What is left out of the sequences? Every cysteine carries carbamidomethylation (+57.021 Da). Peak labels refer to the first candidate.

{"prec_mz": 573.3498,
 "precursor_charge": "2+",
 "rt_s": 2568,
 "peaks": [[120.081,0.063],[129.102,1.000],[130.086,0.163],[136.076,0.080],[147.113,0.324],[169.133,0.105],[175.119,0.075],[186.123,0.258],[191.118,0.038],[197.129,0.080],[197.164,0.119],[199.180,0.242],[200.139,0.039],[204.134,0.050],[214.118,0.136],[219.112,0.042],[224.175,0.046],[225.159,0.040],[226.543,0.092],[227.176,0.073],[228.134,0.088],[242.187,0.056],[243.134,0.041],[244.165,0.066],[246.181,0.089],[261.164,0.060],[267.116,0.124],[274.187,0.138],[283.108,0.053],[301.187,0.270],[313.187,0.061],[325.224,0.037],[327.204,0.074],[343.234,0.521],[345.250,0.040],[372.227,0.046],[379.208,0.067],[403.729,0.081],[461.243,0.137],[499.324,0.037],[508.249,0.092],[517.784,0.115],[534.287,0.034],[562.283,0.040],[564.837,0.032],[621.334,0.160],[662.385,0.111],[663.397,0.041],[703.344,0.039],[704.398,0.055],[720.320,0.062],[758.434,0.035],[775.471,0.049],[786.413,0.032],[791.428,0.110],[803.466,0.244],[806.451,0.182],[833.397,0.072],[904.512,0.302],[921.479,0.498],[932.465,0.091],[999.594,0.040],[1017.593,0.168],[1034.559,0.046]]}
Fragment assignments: {"147.113": "y1 +K", "246.181": "y2 +V", "343.234": "y3 +P", "499.324": "y5 +GV", "662.385": "y6 +Y", "791.428": "y7 +E", "904.512": "y8 +L", "1017.593": "y9 +L", "242.187": "b2 +KL", "704.398": "b6", "803.466": "b7 +V", "999.594": "b9 +PV", "129.102": "y1-H2O", "130.086": "y1-NH3", "325.224": "y3-H2O", "224.175": "b2-H2O", "225.159": "b2-NH3", "775.471": "a7", "564.837": "p-NH3++", "136.076": "imm(Y)"}
Peptide: KLLEYGVPVK
Reliability: 0.99
Calculated mass: 1144.6856 Da
Bonds covered: 9 of 9
Protein match: Glutamine synthetase, type I (Ferpe_1870, H9UEH6)
Protein's organism: Fervidobacterium pennivorans
Observed mass: 1144.685 Da
Order not shown by the fragments: none
Probably co-isolated: NVVLGCMQPK [z=2] - b2 214.118, y2 244.165, b3 313.187, y3 372.227, y6 720.320, y7 833.397, y8 932.465

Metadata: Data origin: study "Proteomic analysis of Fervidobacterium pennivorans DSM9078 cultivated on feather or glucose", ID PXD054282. The sample was prepared from Fervidobacterium pennivorans DSM 9078. Proteins were digested with trypsin. Which instrument? Orbitrap Exploris 480.